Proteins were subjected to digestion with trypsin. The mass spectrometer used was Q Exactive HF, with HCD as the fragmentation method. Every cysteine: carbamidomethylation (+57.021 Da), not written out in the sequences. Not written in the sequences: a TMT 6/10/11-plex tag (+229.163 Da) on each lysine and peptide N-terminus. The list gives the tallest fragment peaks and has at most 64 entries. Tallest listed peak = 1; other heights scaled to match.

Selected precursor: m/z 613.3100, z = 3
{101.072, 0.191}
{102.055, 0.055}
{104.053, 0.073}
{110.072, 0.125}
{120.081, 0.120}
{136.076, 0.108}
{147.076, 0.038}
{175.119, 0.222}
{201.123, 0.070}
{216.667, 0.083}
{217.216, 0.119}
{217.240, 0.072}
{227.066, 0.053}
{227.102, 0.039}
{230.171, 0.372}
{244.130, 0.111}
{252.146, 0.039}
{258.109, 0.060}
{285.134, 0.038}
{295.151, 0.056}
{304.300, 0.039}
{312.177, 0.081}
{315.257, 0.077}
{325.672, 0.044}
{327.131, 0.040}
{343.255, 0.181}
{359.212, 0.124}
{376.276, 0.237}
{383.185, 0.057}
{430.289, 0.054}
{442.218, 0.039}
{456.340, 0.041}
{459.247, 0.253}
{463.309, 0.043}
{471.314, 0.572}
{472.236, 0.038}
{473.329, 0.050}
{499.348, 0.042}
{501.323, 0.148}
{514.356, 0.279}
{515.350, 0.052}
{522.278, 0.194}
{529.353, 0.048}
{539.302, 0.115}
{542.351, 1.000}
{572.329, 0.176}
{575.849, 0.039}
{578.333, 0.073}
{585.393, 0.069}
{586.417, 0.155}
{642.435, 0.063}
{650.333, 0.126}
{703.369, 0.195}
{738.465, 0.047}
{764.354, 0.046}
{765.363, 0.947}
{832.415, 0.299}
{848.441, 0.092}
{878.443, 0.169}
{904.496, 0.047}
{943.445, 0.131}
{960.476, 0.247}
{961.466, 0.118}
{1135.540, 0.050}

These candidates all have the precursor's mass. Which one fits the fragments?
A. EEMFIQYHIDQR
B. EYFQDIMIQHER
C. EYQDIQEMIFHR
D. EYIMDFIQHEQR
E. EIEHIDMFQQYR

EYQDIQEMIFHR, choice C. For the b and y ions, the match counts are 3 for A, 4 for B, 13 for C, 4 for D and 3 for E.

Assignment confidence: 99%
Ion assignments: 175.119 is y1; 312.177 is y2; 459.247 is y3; 572.329 is y4; 703.369 is y5; 832.415 is y6; 960.476 is y7; 359.212 is b1; 522.278 is b2; 650.333 is b3; 765.363 is b4; 878.443 is b5; 1135.540 is b7; 295.151 is y2-NH3; 442.218 is y3-NH3; 943.445 is y7-NH3; 258.109 is internal QE; 285.134 is internal FH; 101.072 is immonium Q; 102.055 is immonium E; 104.053 is immonium M; 110.072 is immonium H; 120.081 is immonium F; 136.076 is immonium Y; 230.171 is cleaved tag